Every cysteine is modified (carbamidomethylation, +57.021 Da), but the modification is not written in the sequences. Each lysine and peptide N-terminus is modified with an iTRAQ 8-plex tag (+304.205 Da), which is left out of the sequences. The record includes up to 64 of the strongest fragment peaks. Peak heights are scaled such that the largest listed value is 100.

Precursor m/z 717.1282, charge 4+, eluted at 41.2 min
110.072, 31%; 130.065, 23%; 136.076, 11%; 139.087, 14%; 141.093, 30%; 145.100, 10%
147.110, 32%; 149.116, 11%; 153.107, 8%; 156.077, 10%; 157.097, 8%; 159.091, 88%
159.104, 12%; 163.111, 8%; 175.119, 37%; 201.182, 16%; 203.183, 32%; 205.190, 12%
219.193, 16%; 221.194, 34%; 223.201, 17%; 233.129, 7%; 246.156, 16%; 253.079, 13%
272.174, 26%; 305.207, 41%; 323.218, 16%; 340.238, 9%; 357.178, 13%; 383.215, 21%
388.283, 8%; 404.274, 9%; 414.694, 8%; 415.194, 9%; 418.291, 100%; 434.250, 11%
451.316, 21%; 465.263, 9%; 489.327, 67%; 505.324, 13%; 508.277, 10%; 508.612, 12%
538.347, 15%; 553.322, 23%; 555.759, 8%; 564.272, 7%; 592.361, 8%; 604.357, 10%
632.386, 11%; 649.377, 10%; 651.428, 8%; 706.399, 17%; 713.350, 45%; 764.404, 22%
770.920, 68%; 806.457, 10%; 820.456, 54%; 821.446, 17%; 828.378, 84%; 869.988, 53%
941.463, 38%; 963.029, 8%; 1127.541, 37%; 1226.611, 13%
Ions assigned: 175.119 (y1) | 246.156 (y2) | 383.215 (y3) | 553.322 (y5) | 713.350 (y6) | 357.178 (y6^2+) | 828.378 (y7) | 414.694 (y7^2+) | 941.463 (y8) | 1127.541 (y9) | 564.272 (y9^2+) | 1226.611 (y10) | 418.291 (b1) | 505.324 (b2) | 592.361 (b3) | 649.377 (b4) | 764.404 (b5) | 821.446 (b6) | 706.399 (b9^2+) | 770.920 (b10^2+) | 820.456 (b11^2+) | 869.988 (b12^2+) | 963.029 (b13^2+) | 555.759 (y9-NH3^2+) | 415.194 (int(WID)) | 110.072 (imm. H) | 159.091 (imm. W)
Sequence: ISSGN(+0.98)GGTKEVVWIDCGIHAR [almost certain, 98%]
Modified residues: deamidation on N5
Formula: C110[13C]14H201N35[15N]2O38S
Calculated mass: 2864.5064 Da
Error: -7.9 ppm
Explained intensity: 58%
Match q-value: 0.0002
Taxon: Penaeus vannamei
Neutral mass: 2864.484 Da
Residues the ladder does not order: G7-K9, G17-I18

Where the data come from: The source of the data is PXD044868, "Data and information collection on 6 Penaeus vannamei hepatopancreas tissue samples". This sample is of Penaeus vannamei origin. Sample conditions: material: hepatopancreas; treatment: white spot syndrome virus infection; time: 12 h post infection. Digestion of the proteins employed trypsin. Run on Q Exactive HF.